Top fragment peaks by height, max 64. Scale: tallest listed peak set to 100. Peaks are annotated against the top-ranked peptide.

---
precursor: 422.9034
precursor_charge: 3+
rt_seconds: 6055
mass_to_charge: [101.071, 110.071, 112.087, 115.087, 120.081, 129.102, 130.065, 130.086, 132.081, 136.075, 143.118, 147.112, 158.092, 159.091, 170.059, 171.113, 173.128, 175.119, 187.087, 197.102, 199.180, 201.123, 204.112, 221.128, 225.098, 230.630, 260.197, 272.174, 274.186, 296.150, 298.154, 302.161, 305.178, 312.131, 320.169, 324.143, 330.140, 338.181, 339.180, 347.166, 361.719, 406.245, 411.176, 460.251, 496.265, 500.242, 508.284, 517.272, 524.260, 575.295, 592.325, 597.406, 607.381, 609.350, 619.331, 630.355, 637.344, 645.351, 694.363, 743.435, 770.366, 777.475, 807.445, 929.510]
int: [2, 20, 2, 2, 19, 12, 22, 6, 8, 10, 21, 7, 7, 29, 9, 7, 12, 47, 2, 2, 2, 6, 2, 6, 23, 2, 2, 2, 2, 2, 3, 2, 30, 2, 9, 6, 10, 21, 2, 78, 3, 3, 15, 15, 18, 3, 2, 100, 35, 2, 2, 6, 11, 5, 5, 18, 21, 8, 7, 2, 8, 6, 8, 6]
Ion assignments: 110.071 (imm(H)) | 112.087 (imm(R-NH3)) | 143.118 (int. LG-CO) | 158.092 (y1-NH3+) | 159.091 (imm(W)) | 171.113 (int. LG) | 173.128 (a2+) | 175.119 (y1+) | 197.102 (int. SH-CO) | 201.123 (b2+) | 225.098 (int. SH) | 230.630 (y4++) | 296.150 (int. HW-CO) | 320.169 (b3-H2O+) | 324.143 (int. HW) | 330.140 (y3-NH3+) | 338.181 (b3+) | 347.166 (y3+) | 411.176 (int. SHW) | 460.251 (y4+) | 496.265 (a4+) | 500.242 (y5-NH3+) | 517.272 (y5+) | 524.260 (b4+) | 609.350 (a5+) | 619.331 (b5-H2O+) | 630.355 (y6+) | 637.344 (b5+) | 743.435 (y7+) | 807.445 (b7+) | 929.510 (y8+)
Peptide call: ISHWILGIGDR [99%]
Calculated monoisotopic mass: 1265.6881 Da
Precursor mass error: +0.2 ppm
Protein: DNA-dependent protein kinase catalytic subunit (PRKDC, P78527)
Protein positions: 3913-3923
Organism: Homo sapiens
Residues whose order the peaks leave open: I1-S2, G9-D10

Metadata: The sample analysed here came from Homo sapiens. The sample: strain: K562; treatment: none (nuclear proteome); extract: nuclear extract, FASP digest; method: label-free, SAX fractionation; fraction: SAX pH 5. Fragmentation was done with HCD.